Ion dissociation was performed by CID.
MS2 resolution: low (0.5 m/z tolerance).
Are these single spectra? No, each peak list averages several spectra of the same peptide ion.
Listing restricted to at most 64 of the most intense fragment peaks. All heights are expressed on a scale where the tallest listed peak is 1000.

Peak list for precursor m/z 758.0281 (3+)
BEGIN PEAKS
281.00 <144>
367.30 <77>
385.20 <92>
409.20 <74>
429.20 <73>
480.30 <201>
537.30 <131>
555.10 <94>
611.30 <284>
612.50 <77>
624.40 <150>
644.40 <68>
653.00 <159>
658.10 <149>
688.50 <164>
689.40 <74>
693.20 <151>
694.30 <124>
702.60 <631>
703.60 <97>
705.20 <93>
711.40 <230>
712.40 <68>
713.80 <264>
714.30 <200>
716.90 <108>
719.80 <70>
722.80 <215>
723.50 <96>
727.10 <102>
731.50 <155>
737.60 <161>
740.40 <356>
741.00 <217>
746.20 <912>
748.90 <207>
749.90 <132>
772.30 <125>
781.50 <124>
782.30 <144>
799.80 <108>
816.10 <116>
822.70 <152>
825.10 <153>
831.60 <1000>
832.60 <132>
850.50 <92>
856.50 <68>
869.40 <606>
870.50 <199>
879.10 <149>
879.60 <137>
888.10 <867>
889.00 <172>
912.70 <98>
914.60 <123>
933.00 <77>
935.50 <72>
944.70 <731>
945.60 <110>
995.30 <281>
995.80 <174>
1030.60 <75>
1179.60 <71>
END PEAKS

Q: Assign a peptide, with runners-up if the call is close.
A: DPATILPM(+15.99)THNPVSASSQSM(+15.99)R, 99%

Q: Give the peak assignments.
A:
367.30,b4-18
385.20,b4
409.20,y3
480.30,b5-18
537.30,y4
611.30,b6
624.40,y5
653.00,b12^2
702.60,b13^2
711.40,y6
712.40,y6 13C
719.80,y20^3
746.20,b14^2
781.50,b15^2
782.30,y7
816.10,b16-18^2
825.10,b16^2
831.60,y15^2
869.40,y8
870.50,y8 13C
888.10,y16^2
935.50,y17-18^2
944.70,y17^2
995.30,y18^2
1030.60,y19^2
1179.60,y11

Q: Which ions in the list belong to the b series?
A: b4, b6, b12, b13, b14, b15 and b16.

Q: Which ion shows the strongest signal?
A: mz=831.60; ion=y15^2; description=the last 15 residues (PMTHNPVSASSQSMR), charge 2+

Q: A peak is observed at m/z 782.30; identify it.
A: That's y7 at m/z 782.30, in other words the last 7 residues (ASSQSMR), charge 1+.